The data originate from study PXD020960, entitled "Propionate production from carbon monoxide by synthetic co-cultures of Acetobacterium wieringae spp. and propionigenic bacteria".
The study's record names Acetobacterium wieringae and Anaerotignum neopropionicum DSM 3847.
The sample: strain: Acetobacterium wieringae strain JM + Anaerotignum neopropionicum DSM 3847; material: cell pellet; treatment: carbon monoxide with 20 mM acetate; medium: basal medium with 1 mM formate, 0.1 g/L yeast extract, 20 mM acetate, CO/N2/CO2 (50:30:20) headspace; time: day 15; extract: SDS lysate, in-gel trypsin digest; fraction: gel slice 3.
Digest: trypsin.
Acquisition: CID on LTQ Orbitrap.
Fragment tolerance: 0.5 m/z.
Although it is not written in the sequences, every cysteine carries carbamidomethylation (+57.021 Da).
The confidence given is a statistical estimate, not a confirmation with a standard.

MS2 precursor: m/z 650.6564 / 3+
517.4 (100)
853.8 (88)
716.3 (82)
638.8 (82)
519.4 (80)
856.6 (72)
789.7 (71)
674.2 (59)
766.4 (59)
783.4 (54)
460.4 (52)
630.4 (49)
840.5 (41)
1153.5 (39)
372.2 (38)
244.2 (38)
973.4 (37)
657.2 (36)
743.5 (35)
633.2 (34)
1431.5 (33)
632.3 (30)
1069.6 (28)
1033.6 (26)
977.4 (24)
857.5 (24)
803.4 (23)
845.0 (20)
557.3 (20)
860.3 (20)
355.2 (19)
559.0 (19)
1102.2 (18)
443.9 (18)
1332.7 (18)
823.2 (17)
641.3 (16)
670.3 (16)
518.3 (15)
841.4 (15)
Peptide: FNLEGIEGLEDDVFQPK, probability 99%
PTMs: none; Molecular formula: C88H132N20O30; Calculated monoisotopic mass: 1948.9418 Da; Mass error: +2.8 ppm; Matched intensity: 44%; Backbone bonds with an ion: 7 of 16; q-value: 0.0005; Neutral mass: 1948.947 Da; Residues whose order the peaks leave open: F1-I6, E10-V13, P16-K17
Peak labels:
517.4 (100) (?)
853.8 (88) (b15++)
716.3 (82) (b13++)
638.8 (82) (y11++)
519.4 (80) (y4)
856.6 (72) (?)
789.7 (71) (b14++)
674.2 (59) (b6)
766.4 (59) (?)
783.4 (54) (?)
460.4 (52) (?)
630.4 (49) (?)
840.5 (41) (?)
1153.5 (39) (?)
372.2 (38) (y3)
244.2 (38) (y2)
973.4 (37) (b9)
657.2 (36) (?)
743.5 (35) (?)
633.2 (34) (?)
1431.5 (33) (b13)
632.3 (30) (?)
1069.6 (28) (?)
1033.6 (26) (?)
977.4 (24) (y8)
857.5 (24) (?)
803.4 (23) (b7)
845.0 (20) (y15++ or b15-H2O++)
557.3 (20) (?)
860.3 (20) (b8)
355.2 (19) (?)
559.0 (19) (?)
1102.2 (18) (?)
443.9 (18) (?)
1332.7 (18) (?)
823.2 (17) (?)
641.3 (16) (?)
670.3 (16) (?)
518.3 (15) (?)
841.4 (15) (?)